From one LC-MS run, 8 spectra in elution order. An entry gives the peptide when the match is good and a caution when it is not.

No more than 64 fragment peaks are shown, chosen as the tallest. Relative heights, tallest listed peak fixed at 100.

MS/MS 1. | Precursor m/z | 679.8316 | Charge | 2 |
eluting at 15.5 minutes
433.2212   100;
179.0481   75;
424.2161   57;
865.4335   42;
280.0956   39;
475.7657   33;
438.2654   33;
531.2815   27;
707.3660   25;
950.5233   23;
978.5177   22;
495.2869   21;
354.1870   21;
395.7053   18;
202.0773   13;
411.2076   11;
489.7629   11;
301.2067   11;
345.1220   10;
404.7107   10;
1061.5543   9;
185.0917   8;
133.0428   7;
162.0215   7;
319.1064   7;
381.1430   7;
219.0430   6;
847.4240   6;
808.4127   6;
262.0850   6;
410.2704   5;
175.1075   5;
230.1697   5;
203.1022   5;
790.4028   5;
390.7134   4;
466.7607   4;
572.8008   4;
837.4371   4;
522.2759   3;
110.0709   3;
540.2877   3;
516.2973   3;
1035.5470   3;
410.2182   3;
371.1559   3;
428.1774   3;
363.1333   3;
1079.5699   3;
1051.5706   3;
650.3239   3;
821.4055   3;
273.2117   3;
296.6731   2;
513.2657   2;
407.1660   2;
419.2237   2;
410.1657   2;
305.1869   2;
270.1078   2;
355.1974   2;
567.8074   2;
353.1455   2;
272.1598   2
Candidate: (tmt)-AHGPDTGITTC(cam)
ID confidence: 99%
Lower-ranked matches: n/a
Modifications: a TMT 6/10/11-plex tag on the N-terminus and carbamidomethylation on C11 | Chemical formula: C53[13C]4H92N15[15N]O20S | Explained intensity: 82% | Cleavages seen: 9 of 10 | Neutral mass: 1357.649 Da | Order not fixed by the main ion series: P4-D5
Interpreted peaks: 110.0709 = imm H, 133.0428 = imm C(cam), 175.1075 = int TT-CO, 179.0481 = y1+, 185.0917 = int TT-H2O, 203.1022 = int TT, 230.1697 = tag ion, 262.0850 = y2-H2O+, 270.1078 = int GPD, 272.1598 = int TGI, 273.2117 = a1+, 280.0956 = y2+, 301.2067 = b1+, 354.1870 = b5++, 363.1333 = y3-H2O+, 371.1559 = int GPDT, 381.1430 = y3+, 395.7053 = b6-H2O++, 404.7107 = b6++, 407.1660 = int HGPD, 410.2704 = a2+, 424.2161 = b7-H2O++, 433.2212 = b7++, 438.2654 = b2+, 489.7629 = b8++, 495.2869 = b3+, 531.2815 = b9-H2O++, 540.2877 = b9++, 707.3660 = b5+, 790.4028 = b6-H2O+, 808.4127 = b6+, 837.4371 = a7+, 847.4240 = b7-H2O+, 865.4335 = b7+, 950.5233 = a8+, 978.5177 = b8+, 1051.5706 = a9+, 1061.5543 = b9-H2O+, 1079.5699 = b9+

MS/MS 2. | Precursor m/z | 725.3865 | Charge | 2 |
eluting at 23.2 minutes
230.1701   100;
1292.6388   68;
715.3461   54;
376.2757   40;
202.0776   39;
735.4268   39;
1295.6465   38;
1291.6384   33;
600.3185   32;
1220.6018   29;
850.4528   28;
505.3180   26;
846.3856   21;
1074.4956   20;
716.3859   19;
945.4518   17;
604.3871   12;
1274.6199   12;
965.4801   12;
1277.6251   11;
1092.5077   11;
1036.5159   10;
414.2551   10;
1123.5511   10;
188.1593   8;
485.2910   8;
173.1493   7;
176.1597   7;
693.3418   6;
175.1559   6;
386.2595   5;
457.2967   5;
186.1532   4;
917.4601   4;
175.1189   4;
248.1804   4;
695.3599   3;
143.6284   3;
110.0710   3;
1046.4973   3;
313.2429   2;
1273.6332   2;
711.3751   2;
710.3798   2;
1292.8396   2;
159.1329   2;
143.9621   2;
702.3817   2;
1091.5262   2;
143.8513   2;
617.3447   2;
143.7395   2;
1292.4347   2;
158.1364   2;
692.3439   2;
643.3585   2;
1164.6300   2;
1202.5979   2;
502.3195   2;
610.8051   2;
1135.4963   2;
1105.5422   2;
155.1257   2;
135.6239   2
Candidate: (tmt)-PSADDMVEK(tmt)
ID confidence: 99%
Lower-ranked matches: n/a
Modifications: a TMT 6/10/11-plex tag on the N-terminus and a TMT 6/10/11-plex tag on K9 | Chemical formula: C56[13C]8H106N12[15N]2O21S | Explained intensity: 58% | Cleavages seen: 8 of 8 | Neutral mass: 1448.758 Da | Order not fixed by the main ion series: none
Interpreted peaks: 230.1701 = tag ion, 376.2757 = y1+, 386.2595 = a2+, 414.2551 = b2+, 457.2967 = a3+, 485.2910 = b3+, 505.3180 = y2+, 600.3185 = b4+, 604.3871 = y3+, 715.3461 = b5+, 716.3859 = parent-H2O++, 735.4268 = y4+, 846.3856 = b6+, 850.4528 = y5+, 917.4601 = a7+, 945.4518 = b7+, 965.4801 = y6+, 1036.5159 = y7+, 1046.4973 = a8+, 1074.4956 = b8+, 1105.5422 = y8-H2O+, 1123.5511 = y8+

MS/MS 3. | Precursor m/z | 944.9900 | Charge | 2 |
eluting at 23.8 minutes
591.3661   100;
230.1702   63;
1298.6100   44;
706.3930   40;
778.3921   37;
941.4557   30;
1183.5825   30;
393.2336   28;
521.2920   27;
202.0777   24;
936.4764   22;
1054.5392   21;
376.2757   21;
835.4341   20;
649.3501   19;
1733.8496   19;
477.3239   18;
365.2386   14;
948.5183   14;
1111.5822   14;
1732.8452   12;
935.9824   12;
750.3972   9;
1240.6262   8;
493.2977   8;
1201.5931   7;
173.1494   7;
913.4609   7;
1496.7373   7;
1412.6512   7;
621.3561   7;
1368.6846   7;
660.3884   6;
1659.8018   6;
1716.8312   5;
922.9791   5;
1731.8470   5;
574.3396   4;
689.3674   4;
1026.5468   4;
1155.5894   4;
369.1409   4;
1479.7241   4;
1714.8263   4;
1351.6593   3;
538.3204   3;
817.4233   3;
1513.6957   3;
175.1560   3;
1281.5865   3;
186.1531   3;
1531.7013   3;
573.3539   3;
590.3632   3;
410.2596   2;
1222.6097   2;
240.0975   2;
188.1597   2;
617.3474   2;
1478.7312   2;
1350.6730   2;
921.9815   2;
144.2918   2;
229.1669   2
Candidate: (tmt)-YQQEYLEN(deam)NTK(tmt)
ID confidence: 99%
Lower-ranked matches: n/a
Modifications: a TMT 6/10/11-plex tag on the N-terminus, deamidation on N8 and a TMT 6/10/11-plex tag on K11 | Chemical formula: C78[13C]8H131N17[15N]2O28 | Explained intensity: 83% | Cleavages seen: 10 of 10 | Neutral mass: 1887.965 Da | Order not fixed by the main ion series: none
Interpreted peaks: 230.1702 = tag ion, 365.2386 = a1+, 376.2757 = y1+, 393.2336 = b1+, 477.3239 = y2+, 493.2977 = a2+, 521.2920 = b2+, 573.3539 = y3-H2O+, 574.3396 = y3-NH3+, 591.3661 = y3+, 621.3561 = a3+, 649.3501 = b3+, 689.3674 = y4-NH3+, 706.3930 = y4+, 750.3972 = a4+, 778.3921 = b4+, 817.4233 = y5-H2O+, 835.4341 = y5+, 913.4609 = a5+, 935.9824 = parent-H2O++, 936.4764 = parent-NH3++, 941.4557 = b5+, 948.5183 = y6+, 1026.5468 = a6+, 1054.5392 = b6+, 1111.5822 = y7+, 1155.5894 = a7+, 1183.5825 = b7+, 1222.6097 = y8-H2O+, 1240.6262 = y8+, 1281.5865 = b8-NH3+, 1298.6100 = b8+, 1350.6730 = y9-H2O+, 1351.6593 = y9-NH3+, 1368.6846 = y9+, 1412.6512 = b9+, 1478.7312 = y10-H2O+, 1479.7241 = y10-NH3+, 1496.7373 = y10+, 1513.6957 = b10+

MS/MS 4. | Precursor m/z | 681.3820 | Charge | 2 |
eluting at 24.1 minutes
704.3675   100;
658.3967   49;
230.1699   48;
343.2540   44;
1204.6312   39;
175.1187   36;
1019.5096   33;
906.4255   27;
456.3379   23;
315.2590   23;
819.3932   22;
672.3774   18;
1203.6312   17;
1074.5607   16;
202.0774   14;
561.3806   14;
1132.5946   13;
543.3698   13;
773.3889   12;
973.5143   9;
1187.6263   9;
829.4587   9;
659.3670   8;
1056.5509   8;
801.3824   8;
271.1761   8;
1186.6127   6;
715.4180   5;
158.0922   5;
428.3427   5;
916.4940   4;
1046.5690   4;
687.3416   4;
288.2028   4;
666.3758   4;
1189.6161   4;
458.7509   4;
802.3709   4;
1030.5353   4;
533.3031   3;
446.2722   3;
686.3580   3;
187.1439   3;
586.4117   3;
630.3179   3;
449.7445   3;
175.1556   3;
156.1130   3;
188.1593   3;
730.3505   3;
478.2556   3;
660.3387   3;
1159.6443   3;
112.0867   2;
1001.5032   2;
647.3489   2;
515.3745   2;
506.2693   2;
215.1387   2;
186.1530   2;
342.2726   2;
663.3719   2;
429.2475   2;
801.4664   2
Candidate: (tmt)-LLSN(deam)GNSGTIR
ID confidence: 99%
Lower-ranked matches: n/a
Modifications: a TMT 6/10/11-plex tag on the N-terminus and deamidation on N4 | Chemical formula: C54[13C]4H101N16[15N]O20 | Explained intensity: 76% | Cleavages seen: 10 of 10 | Neutral mass: 1360.749 Da | Order not fixed by the main ion series: none
Interpreted peaks: 112.0867 = imm R-NH3, 158.0922 = y1-NH3+, 175.1187 = y1+, 187.1439 = int TI-CO, 215.1387 = int TI, 230.1699 = tag ion, 271.1761 = y2-NH3+, 288.2028 = y2+, 315.2590 = a1+, 343.2540 = b1+, 428.3427 = a2+, 429.2475 = y4-NH3+, 446.2722 = y4+, 456.3379 = b2+, 515.3745 = a3+, 533.3031 = y5+, 543.3698 = b3+, 630.3179 = y6-NH3+, 647.3489 = y6+, 658.3967 = b4+, 672.3774 = parent-H2O++, 686.3580 = y7-H2O+, 687.3416 = y7-NH3+, 704.3675 = y7+, 715.4180 = b5+, 801.3824 = y8-H2O+, 801.4664 = a6+, 802.3709 = y8-NH3+, 819.3932 = y8+, 829.4587 = b6+, 906.4255 = y9+, 916.4940 = b7+, 973.5143 = b8+, 1001.5032 = y10-H2O+, 1019.5096 = y10+, 1046.5690 = a9+, 1056.5509 = b9-H2O+, 1074.5607 = b9+

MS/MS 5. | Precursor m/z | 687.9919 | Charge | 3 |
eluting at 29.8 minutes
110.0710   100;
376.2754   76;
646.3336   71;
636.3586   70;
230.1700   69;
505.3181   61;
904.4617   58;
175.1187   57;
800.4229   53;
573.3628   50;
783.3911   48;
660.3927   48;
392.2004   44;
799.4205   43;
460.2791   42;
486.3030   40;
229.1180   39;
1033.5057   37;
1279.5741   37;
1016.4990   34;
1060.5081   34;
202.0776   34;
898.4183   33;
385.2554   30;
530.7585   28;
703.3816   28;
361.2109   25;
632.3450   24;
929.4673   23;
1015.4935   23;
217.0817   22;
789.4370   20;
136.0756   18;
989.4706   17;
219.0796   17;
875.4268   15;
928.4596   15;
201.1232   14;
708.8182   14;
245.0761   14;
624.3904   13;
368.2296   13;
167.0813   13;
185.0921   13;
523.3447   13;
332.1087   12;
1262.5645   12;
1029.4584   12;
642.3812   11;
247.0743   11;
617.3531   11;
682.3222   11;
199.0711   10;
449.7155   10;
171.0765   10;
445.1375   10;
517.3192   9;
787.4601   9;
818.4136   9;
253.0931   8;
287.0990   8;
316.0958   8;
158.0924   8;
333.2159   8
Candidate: (tmt)-MVLSEDEMDHC(cam)TPLR
ID confidence: 99%
Lower-ranked matches: n/a
Modifications: a TMT 6/10/11-plex tag on the N-terminus and carbamidomethylation on C11 | Chemical formula: C82[13C]4H141N22[15N]O29S3 | Explained intensity: 58% | Cleavages seen: 13 of 14 | Neutral mass: 2060.954 Da | Order not fixed by the main ion series: P13-L14
Interpreted peaks: 110.0710 = imm H, 158.0924 = y1-NH3+, 175.1187 = y1+, 199.0711 = int SE-H2O, 201.1232 = int LS, 217.0817 = int SE, 219.0796 = int MD-CO, 230.1700 = tag ion, 245.0761 = int ED, 247.0743 = int MD, 253.0931 = int DH, 332.1087 = int SED, 333.2159 = a1+, 361.2109 = b1+, 368.2296 = y3-NH3+, 385.2554 = y3+, 392.2004 = y6++, 449.7155 = y7++, 460.2791 = b2+, 486.3030 = y4+, 573.3628 = b3+, 642.3812 = b4-H2O+, 646.3336 = y5+, 660.3927 = b4+, 682.3222 = parent-NH3+++, 708.8182 = b10++, 783.3911 = y6+, 789.4370 = b5+, 898.4183 = y7+, 904.4617 = b6+, 1015.4935 = b7-H2O+, 1029.4584 = y8+, 1033.5057 = b7+, 1279.5741 = b9+

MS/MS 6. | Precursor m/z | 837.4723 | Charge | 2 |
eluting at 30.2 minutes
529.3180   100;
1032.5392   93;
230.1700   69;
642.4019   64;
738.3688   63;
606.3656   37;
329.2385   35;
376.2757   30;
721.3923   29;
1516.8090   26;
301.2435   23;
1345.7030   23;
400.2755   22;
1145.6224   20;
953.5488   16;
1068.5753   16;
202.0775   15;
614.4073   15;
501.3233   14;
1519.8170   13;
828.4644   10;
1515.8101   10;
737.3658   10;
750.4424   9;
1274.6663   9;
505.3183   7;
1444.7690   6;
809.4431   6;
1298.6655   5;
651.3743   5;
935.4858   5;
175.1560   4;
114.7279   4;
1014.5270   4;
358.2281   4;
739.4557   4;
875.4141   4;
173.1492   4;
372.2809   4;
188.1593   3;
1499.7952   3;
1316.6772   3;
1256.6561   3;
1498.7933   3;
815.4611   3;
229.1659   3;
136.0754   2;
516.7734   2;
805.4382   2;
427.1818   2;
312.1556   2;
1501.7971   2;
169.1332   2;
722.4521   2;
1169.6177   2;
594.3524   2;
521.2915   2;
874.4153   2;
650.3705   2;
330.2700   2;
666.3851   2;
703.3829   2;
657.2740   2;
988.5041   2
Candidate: (tmt)-VAELPVDDTEK(tmt)
ID confidence: 99%
Lower-ranked matches: n/a
Modifications: a TMT 6/10/11-plex tag on the N-terminus and a TMT 6/10/11-plex tag on K11 | Chemical formula: C68[13C]8H126N14[15N]2O25 | Explained intensity: 75% | Cleavages seen: 9 of 10 | Neutral mass: 1672.930 Da | Order not fixed by the main ion series: V6-D7
Interpreted peaks: 230.1700 = tag ion, 301.2435 = a1+, 312.1556 = int PVD, 329.2385 = b1+, 372.2809 = a2+, 376.2757 = y1+, 400.2755 = b2+, 427.1818 = int PVDD, 501.3233 = a3+, 505.3183 = y2+, 516.7734 = y7++, 529.3180 = b3+, 606.3656 = y3+, 614.4073 = a4+, 642.4019 = b4+, 657.2740 = int PVDDTE, 703.3829 = y4-H2O+, 721.3923 = y4+, 739.4557 = b5+, 828.4644 = parent-H2O++, 935.4858 = y6+, 953.5488 = b7+, 1014.5270 = y7-H2O+, 1032.5392 = y7+, 1068.5753 = b8+, 1145.6224 = y8+, 1169.6177 = b9+, 1256.6561 = y9-H2O+, 1274.6663 = y9+, 1298.6655 = b10+, 1345.7030 = y10+

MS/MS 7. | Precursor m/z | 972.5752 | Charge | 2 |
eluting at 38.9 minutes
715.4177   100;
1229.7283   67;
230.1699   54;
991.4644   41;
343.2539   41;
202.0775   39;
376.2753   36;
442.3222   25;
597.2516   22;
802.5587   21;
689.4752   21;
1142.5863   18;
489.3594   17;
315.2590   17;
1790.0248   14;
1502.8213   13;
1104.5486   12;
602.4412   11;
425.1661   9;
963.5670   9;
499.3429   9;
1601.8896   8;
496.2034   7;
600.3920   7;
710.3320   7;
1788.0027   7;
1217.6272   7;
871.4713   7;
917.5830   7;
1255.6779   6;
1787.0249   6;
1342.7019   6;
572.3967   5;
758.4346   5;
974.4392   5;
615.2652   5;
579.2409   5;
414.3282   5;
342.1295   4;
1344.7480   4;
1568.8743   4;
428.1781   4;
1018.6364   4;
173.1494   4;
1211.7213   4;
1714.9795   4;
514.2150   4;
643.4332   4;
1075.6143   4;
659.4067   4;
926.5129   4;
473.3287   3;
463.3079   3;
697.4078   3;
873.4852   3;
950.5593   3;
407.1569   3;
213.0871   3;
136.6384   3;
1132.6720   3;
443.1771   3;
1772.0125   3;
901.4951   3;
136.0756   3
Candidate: (tmt)-LVGTDPNTDISLLK(tmt)
ID confidence: 99%
Lower-ranked matches: n/a
Modifications: a TMT 6/10/11-plex tag on the N-terminus and a TMT 6/10/11-plex tag on K14 | Chemical formula: C81[13C]8H152N18[15N]2O27 | Explained intensity: 67% | Cleavages seen: 13 of 13 | Neutral mass: 1943.136 Da | Order not fixed by the main ion series: none
Interpreted peaks: 213.0871 = int DP, 230.1699 = tag ion, 315.2590 = a1+, 343.2539 = b1+, 376.2753 = y1+, 414.3282 = a2+, 428.1781 = int TDPN, 442.3222 = b2+, 489.3594 = y2+, 499.3429 = b3+, 572.3967 = a4+, 600.3920 = b4+, 602.4412 = y3+, 689.4752 = y4+, 697.4078 = b5-H2O+, 715.4177 = b5+, 802.5587 = y5+, 917.5830 = y6+, 926.5129 = b7+, 963.5670 = parent-H2O++, 1018.6364 = y7+, 1132.6720 = y8+, 1142.5863 = b9+, 1211.7213 = y9-H2O+, 1229.7283 = y9+, 1255.6779 = b10+, 1342.7019 = b11+, 1344.7480 = y10+, 1502.8213 = y12+, 1568.8743 = b13+, 1601.8896 = y13+

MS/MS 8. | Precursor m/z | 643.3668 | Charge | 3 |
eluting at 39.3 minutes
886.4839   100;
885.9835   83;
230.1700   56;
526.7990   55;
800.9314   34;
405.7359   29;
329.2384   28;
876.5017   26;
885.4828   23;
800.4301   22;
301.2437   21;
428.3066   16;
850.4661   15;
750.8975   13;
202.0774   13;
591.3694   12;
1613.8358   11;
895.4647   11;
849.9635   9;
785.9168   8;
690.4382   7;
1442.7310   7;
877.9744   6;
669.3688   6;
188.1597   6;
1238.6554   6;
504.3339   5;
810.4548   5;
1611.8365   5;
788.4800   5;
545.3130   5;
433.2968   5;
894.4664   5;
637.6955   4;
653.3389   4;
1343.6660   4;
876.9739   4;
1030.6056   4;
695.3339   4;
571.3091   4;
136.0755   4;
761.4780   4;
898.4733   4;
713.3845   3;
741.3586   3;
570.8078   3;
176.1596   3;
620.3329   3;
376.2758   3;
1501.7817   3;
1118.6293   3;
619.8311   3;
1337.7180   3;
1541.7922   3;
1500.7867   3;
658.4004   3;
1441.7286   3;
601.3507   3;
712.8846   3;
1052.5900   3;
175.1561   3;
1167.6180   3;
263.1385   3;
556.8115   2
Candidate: unidentified
Neutral mass: 1927.079 Da

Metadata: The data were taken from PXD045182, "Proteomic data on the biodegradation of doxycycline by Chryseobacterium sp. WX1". Organism: Chryseobacterium sp. P567. Cells lysed in 8 M urea/1% SDS with sonication, BCA quantified, reduced, alkylated, digested; peptides TMT-labelled, pooled, fractionated by high-pH C18 UPLC; fractions analysed on Orbitrap Exploris 480. Cleavage enzyme: trypsin. Instrument: Orbitrap Exploris 480; fragmentation: HCD.